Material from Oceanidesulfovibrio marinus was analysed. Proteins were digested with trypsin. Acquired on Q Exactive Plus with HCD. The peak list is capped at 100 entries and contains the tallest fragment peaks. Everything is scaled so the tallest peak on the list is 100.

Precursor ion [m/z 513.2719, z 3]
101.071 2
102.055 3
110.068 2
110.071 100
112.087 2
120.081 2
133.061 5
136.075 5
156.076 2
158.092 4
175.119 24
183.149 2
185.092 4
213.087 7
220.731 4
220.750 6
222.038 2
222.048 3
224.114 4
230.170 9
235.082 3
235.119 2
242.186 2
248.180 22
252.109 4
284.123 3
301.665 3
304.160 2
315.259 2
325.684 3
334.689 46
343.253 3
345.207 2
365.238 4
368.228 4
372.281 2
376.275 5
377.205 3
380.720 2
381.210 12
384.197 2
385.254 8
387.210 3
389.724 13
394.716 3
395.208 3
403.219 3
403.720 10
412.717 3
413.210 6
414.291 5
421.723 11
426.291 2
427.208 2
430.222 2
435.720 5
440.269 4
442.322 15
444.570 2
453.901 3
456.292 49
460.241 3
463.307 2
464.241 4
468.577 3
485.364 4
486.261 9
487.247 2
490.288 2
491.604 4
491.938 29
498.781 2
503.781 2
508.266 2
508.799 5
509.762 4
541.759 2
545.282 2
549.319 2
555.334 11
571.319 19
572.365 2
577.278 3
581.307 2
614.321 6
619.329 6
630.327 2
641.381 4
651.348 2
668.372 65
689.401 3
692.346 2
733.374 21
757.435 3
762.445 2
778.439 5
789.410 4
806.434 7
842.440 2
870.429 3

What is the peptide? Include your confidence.
1) [+229.1629]-M[+15.9949]LENHPDAPLR 99%

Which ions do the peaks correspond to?
102.055 -> immonium E | 110.071 -> immonium H | 112.087 -> immonium R-NH3 | 158.092 -> y1-NH3 | 175.119 -> y1 | 185.092 -> PD-CO internal | 213.087 -> PD internal | 224.114 -> NH-CO internal | 230.170 -> intact tag | 235.119 -> HP internal | 252.109 -> NH internal | 284.123 -> PDA internal | 325.684 -> y6-H2O++ | 334.689 -> y6++ | 368.228 -> y3-NH3 | 377.205 -> b1 | 385.254 -> y3 | 403.219 -> y7++ | 426.291 -> b2-CH4SO | 427.208 -> b5-NH3++ | 435.720 -> b5++ | 456.292 -> y4 | 460.241 -> y8++ | 490.288 -> b2 | 491.938 -> parent-CH4SO+++ | 541.759 -> b7++ | 555.334 -> b3-CH4SO | 571.319 -> y5 | 577.278 -> b8++ | 581.307 -> y10++ | 619.329 -> b3 | 651.348 -> y6-NH3 | 668.372 -> y6 | 733.374 -> b4 | 806.434 -> b5-CH4SO | 842.440 -> a5 | 870.429 -> b5

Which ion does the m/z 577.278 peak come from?
Peak m/z 577.278 -> b8++: the first 8 residues (MLENHPDA), charge 2+.